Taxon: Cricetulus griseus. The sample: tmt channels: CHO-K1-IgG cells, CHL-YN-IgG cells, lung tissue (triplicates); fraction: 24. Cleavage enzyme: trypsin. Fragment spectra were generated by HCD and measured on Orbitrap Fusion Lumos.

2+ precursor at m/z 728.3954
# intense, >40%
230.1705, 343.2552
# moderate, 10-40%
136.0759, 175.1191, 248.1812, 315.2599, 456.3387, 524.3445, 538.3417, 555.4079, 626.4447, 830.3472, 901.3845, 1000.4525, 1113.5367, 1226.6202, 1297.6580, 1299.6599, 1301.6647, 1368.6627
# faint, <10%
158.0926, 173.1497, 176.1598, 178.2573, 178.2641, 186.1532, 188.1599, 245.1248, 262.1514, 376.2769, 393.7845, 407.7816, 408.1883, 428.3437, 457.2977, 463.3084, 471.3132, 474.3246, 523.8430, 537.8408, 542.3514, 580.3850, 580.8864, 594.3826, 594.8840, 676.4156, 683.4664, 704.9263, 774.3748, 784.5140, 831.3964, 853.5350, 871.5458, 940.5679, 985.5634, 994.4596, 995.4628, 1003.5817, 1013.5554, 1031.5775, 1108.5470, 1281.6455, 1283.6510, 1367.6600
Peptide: (tmt)-LIVAGTSC(cam)YSR (0.99)
Calculated monoisotopic mass: 1454.7754 Da; Backbone bonds with an ion: 10 of 10
Ions assigned:
- imm(Y), 136.0759
- y1-NH3, 158.0926
- y1, 175.1191
- whole tag, 230.1705
- y2-NH3, 245.1248
- y2, 262.1514
- a1, 315.2599
- b1, 343.2552
- y3-NH3, 408.1883
- a2, 428.3437
- b2, 456.3387
- b3, 555.4079
- b4, 626.4447
- b5, 683.4664
- b6, 784.5140
- y7, 830.3472
- b7-H2O, 853.5350
- b7, 871.5458
- y8, 901.3845
- y9, 1000.4525
- a8, 1003.5817
- b8, 1031.5775
- y10, 1113.5367
Probably mixed in: (tmt)-LNK(tmt)PYIYGPTSQGER (3+, m/z 727.74): b2 457.2977, y7 774.3748, y8 831.3964, y9 994.4596, y12 1367.6600